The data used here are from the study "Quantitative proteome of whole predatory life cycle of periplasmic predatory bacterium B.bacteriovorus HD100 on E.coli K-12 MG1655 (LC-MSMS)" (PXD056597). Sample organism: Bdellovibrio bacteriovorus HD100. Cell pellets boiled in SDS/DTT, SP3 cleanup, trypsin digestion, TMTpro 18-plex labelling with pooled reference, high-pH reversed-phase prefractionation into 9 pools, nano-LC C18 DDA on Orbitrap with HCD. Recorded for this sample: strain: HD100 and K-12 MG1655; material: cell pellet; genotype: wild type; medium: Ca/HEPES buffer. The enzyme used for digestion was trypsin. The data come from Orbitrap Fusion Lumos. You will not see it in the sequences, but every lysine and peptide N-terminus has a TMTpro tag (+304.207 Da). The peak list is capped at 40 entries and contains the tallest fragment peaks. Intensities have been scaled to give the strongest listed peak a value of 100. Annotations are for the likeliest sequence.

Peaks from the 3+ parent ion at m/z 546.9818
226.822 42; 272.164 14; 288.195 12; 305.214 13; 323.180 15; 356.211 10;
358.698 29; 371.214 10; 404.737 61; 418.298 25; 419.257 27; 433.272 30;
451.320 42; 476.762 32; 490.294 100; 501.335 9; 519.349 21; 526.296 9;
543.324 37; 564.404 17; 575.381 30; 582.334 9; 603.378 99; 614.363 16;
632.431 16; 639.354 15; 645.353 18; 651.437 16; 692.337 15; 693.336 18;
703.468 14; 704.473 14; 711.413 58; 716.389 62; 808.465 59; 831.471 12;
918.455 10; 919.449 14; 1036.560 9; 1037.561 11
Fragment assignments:
ion	m/z
y5	543.324
y5++	272.164
y6 +A	614.363
y7 +P	711.413
y7++	356.211
y8 +P	808.465
y8++	404.737
y10 +PM	1036.560
b1 +Q	433.272
b2 +G	490.294
b3 +I	603.378
b5 +PM	831.471
y5-NH3	526.296
a3	575.381
intact tag	305.214
y10 isotope	1037.561
Interpretation: QGIPMPPAPGITR
Confidence: 0.99
Next best: none
Chemical formula: C67[13C]7H124N18[15N]2O19S; Calculated mass: 1637.9248 Da; Cleavages seen: 7 of 12; From protein: ABC-type lipoprotein transporter, permease protein (lolC2, Q6MIJ1); Taxon: Bdellovibrio bacteriovorus; Precursor neutral mass: 1637.924 Da; Stretches of unproven order: P4-M5, P9-R13